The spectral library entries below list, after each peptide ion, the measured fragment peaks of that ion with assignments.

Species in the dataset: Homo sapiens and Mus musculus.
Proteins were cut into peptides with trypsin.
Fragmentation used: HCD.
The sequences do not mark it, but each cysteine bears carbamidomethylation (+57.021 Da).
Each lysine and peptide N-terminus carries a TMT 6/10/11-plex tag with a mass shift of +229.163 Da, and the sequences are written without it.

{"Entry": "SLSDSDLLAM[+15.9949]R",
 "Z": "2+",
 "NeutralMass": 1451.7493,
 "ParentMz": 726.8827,
 "data": [[110.071, 4], [175.118, 10, "y1"], [230.170, 21, "whole tag"], [248.181, 3], [289.206, 3, "a1"], [312.165, 2], [317.202, 6, "b1"], [330.234, 2], [358.228, 3], [376.274, 6], [430.285, 3, "b2"], [555.361, 9, "y5-CH4SO"], [632.342, 6, "b4"], [660.347, 2], [677.381, 2], [686.379, 6], [687.391, 2], [694.378, 4], [694.883, 7, "precursor-CH4SO²⁺"], [695.383, 100], [718.388, 2], [719.871, 3], [757.414, 5, "y7-CH4SO"], [758.420, 5], [776.449, 2], [834.401, 13, "b6"], [947.488, 5, "b7"], [948.491, 7], [960.482, 3], [1061.575, 3], [1073.562, 2], [1132.603, 2], [1160.589, 3], [1214.602, 2], [1215.627, 2], [1231.629, 8], [1232.631, 9], [1276.648, 2], [1296.669, 3], [1298.673, 2]]}
Reliability: 0.99

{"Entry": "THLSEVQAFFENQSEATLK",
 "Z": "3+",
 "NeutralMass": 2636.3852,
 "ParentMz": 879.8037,
 "data": [[120.080, 32, "Imm-F"], [178.300, 11], [226.081, 13], [230.169, 65, "whole tag"], [267.149, 11], [334.699, 15, "b4²⁺"], [376.275, 96, "y1"], [385.223, 9], [390.214, 23, "b5-H2O²⁺"], [399.220, 79, "b5²⁺"], [434.757, 12], [435.261, 12], [448.755, 42, "b6²⁺"], [457.268, 15], [468.276, 33, "b2"], [470.249, 11], [470.749, 12], [489.358, 43, "y2"], [498.784, 10], [503.779, 10, "b7-H2O²⁺"], [512.784, 100, "b7²⁺"], [519.784, 9], [548.302, 94, "b8²⁺"], [581.359, 29, "b3"], [590.405, 55, "y3"], [621.836, 11, "b9²⁺"], [650.377, 9, "b4-H2O"], [661.443, 56, "y4"], [668.391, 16, "b4"], [790.486, 28, "y5"], [797.434, 59, "b5"], [847.966, 17], [877.516, 54, "y6"], [885.551, 10], [896.501, 47, "b6"], [1005.566, 11, "y7"], [1024.560, 30, "b7"], [1095.593, 29, "b8"], [1119.609, 12, "y8"], [1242.654, 16, "b9"]]}
Reliability: 0.99

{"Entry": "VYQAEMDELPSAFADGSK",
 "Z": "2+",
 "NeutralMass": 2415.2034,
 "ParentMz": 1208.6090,
 "data": [[114.428, 5], [115.274, 5], [133.425, 6], [135.998, 8], [142.772, 6], [176.159, 9], [178.302, 16], [197.127, 9], [202.330, 8], [220.312, 7], [230.170, 100, "whole tag"], [236.666, 8], [301.243, 32, "a1"], [329.238, 49, "b1"], [376.276, 51, "y1"], [463.305, 12, "y2"], [492.301, 34, "b2"], [520.329, 90, "y3"], [620.360, 44, "b3"], [621.347, 11], [635.360, 16, "y4"], [691.394, 32, "b4"], [706.395, 21, "y5"], [792.443, 12, "a5"], [820.439, 41, "b5"], [924.502, 13, "y7"], [951.466, 15], [1066.512, 49, "b7"], [1108.582, 85, "y9"], [1109.561, 12], [1195.550, 51, "b8"], [1308.633, 28, "b9"], [1333.198, 10], [1391.725, 11], [1596.743, 10]]}
Reliability: 0.99

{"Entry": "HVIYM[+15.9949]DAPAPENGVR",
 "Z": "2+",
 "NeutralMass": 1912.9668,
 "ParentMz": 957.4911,
 "data": [[149.298, 7], [175.118, 6, "y1"], [230.147, 6], [230.170, 49, "whole tag"], [301.243, 5], [317.201, 18], [329.238, 12], [339.233, 11, "a1"], [367.229, 37, "b1"], [402.290, 6], [428.308, 21], [430.287, 24], [438.303, 10, "a2"], [445.248, 9, "y4"], [466.297, 31, "b2"], [530.233, 19], [551.381, 6, "a3"], [565.353, 12], [579.381, 16, "b3"], [593.348, 22], [671.341, 6, "y6"], [693.413, 11], [714.441, 6], [721.408, 35], [742.442, 6, "b4"], [792.444, 18], [820.602, 5], [837.425, 5], [839.435, 8, "y8"], [875.484, 6], [893.488, 100], [910.470, 37, "y9"], [925.484, 12, "precursor-CH4SO²⁺"], [940.507, 12, "b6-CH4SO"], [949.967, 5], [1025.483, 5, "y10"], [1271.597, 7, "y12-CH4SO"], [1384.661, 6], [1483.771, 8], [1695.898, 7]]}
Reliability: 0.99